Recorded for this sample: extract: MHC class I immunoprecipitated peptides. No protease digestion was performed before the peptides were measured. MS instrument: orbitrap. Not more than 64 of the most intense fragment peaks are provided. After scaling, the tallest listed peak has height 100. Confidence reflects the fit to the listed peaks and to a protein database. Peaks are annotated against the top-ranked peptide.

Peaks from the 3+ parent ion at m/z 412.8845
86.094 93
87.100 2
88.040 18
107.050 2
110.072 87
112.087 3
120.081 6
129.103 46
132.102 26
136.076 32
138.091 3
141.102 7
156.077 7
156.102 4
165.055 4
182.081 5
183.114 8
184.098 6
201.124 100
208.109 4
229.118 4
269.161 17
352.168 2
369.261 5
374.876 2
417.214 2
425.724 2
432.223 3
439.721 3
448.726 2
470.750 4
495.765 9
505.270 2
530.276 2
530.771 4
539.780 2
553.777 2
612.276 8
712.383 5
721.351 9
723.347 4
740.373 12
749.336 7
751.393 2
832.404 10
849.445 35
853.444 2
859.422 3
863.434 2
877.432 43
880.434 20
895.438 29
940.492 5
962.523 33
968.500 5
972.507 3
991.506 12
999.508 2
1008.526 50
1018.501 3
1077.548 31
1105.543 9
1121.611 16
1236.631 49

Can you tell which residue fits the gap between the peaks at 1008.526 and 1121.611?
Gap: 113.085 | Match: leucine or isoleucine (L/I) | Residue mass: 113.084

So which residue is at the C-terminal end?
It is leucine or isoleucine (L/I).

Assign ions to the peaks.
201.124 a2
86.094 immonium L/I
110.072 immonium H
1008.526 y7
1236.631 p
136.076 immonium Y
1077.548 a8
132.102 y1
880.434 y6
88.040 a1
269.161 y2
1121.611 y8
991.506 y7-NH3
1105.543 b8
495.765 y7-H2O++
612.276 int(ERYY)
229.118 b2
112.087 immonium R-NH3
432.223 y3
751.393 y5

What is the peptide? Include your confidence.
DLKERYYHI [0.99]

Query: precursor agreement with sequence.
We calculate m/z 412.8839, so the error is +1.5 ppm.

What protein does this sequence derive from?
DNA methyltransferase 1-associated protein 1 (DMAP1, Q9NPF5), residues 190 to 198.

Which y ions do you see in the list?
y1, y2, y3, y5, y6, y7 and y8.